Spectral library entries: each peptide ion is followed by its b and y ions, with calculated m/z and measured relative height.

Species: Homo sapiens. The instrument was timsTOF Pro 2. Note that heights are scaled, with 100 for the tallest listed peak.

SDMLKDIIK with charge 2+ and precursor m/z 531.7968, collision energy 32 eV
260.197 ... 100.0 [y2]; 616.403 ... 37.8 [y5]; 690.313 ... 60.0 [b6]; 729.487 ... 68.9 [y6]; 803.397 ... 90.0 [b7];
860.527 ... 63.3 [y7]; 975.554 ... 34.4 [y8]

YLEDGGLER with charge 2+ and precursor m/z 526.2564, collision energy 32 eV
406.197 ... 79.4 [b3]; 521.224 ... 83.1 [b4]; 531.289 ... 53.6 [y5]; 635.267 ... 76.8 [b6]; 646.315 ... 82.1 [y6];
748.351 ... 63.4 [b7]; 775.358 ... 100.0 [y7]; 888.442 ... 54.4 [y8]

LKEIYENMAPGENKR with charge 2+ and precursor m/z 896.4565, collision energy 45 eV
371.229 ... 39.7 [b3]; 484.313 ... 20.1 [b4]; 546.299 ... 35.8 [y4]; 603.321 ... 36.8 [y5]; 647.376 ... 40.7 [b5];
700.374 ... 64.7 [y6]; 771.411 ... 100.0 [y7]; 776.419 ... 27.0 [b6]; 890.462 ... 24.0 [b7]; 902.451 ... 32.8 [y8];
1016.494 ... 35.8 [y9]; 1021.502 ... 27.0 [b8]; 1092.539 ... 27.4 [b9]; 1145.537 ... 37.3 [y10]; 1308.600 ... 18.6 [y11];
1421.684 ... 26.5 [y12]; 1550.727 ... 14.7 [y13]